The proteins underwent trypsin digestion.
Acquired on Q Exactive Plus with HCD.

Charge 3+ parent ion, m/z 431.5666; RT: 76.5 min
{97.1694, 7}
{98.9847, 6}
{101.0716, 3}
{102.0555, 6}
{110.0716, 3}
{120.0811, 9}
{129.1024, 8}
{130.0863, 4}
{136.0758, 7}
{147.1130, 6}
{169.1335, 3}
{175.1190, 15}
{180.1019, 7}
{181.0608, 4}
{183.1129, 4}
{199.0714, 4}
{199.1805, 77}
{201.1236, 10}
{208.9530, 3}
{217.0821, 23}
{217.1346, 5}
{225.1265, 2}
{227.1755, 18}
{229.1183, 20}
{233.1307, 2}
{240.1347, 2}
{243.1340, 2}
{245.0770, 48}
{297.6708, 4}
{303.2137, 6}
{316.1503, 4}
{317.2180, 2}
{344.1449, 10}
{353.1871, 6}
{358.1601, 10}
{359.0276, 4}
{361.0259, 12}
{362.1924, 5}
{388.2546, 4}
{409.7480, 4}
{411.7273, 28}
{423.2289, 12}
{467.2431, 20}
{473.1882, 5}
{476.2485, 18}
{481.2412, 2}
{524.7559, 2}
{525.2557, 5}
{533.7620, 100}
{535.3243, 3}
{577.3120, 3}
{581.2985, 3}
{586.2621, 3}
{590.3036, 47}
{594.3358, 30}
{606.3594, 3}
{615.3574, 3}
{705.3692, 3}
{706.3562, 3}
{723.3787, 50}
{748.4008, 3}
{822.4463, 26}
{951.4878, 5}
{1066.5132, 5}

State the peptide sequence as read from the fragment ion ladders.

Precursor record: m/z 431.5666 | charge 3+ | neutral mass 1291.678 Da.

The y series is read from the C-terminus and starts from water plus a proton (19.018):
y1 175.1190: +156.1012 = R
y2 303.2137: +128.0947 = K
y4 594.3358: +291.1221 = a gap consistent with Q + Y
y5 723.3787: +129.0429 = E
y6 822.4463: +99.0676 = V
y7 951.4878: +129.0415 = E
y8 1066.5132: +115.0254 = D
Interval from the last y ion to the full peptide (MH+): 226.17 = perhaps L/I + L/I

Result: <gap 226.17>DEVE<gap 291.1221>KR, incomplete where a mass is shown.

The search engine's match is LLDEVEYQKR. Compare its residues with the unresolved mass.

LL accounts for the 226.17 gap (calc. 226.168).
YQ accounts for the 291.1221 gap (calc. 291.122).
Whole peptide: calculated 1291.677 Da, measured 1291.678.

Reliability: 99%
Annotation: 101.07 imm. Q; 102.06 imm. E; 136.08 imm. Y; 175.12 y1; 199.18 a2; 201.12 internal LD-28; 217.08 internal DE-28; 227.18 b2; 229.12 internal LD; 245.08 internal DE; 297.67 y4(2+); 303.21 y2; 344.14 internal DEV; 353.19 y5-18(2+); 358.16 internal LDE; 362.19 y5(2+); 411.73 y6(2+); 467.24 y7-18(2+); 473.19 internal DEVE; 476.25 y7(2+); 524.76 y8-18(2+); 533.76 y8(2+); 577.31 y4-17; 581.30 y9-18(2+); 590.30 y9(2+); 594.34 y4; 705.37 y5-18; 706.36 y5-17; 723.38 y5; 822.45 y6; 951.49 y7; 1066.51 y8